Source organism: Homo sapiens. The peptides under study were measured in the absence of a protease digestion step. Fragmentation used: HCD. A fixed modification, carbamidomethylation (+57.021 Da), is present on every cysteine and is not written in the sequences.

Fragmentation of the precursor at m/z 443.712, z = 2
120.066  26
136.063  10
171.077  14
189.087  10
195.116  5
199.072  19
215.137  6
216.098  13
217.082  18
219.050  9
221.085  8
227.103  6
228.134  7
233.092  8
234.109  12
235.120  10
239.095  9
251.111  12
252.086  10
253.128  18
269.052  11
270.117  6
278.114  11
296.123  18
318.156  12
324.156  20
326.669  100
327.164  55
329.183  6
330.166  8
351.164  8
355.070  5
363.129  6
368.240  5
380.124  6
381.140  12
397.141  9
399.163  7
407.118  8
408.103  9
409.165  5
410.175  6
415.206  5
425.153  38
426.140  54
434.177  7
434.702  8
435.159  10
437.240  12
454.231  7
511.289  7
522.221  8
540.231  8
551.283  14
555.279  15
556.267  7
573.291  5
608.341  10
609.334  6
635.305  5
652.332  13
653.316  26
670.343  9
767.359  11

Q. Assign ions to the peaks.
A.
- 120.07: y1
- 189.09: a2
- 199.07: b2-H2O
- 216.10: y2-H2O
- 217.08: b2
- 234.11: y2
- 296.12: b3-H2O
- 324.16: int PPE
- 329.18: y3-H2O
- 330.17: y3-NH3
- 437.24: int PPEI
- 454.23: int PEIN
- 522.22: b5-H2O
- 540.23: b5
- 551.28: int PPEIN
- 555.28: y5-H2O
- 556.27: y5-NH3
- 573.29: y5
- 635.31: b6-H2O
- 652.33: y6-H2O
- 653.32: b6
- 670.34: y6
- 767.36: b7

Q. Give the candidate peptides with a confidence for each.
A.
1. ESPPEINT (0.99)

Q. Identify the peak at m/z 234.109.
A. At m/z 234.109: y2, corresponding to the last 2 residues (NT), charge 1+.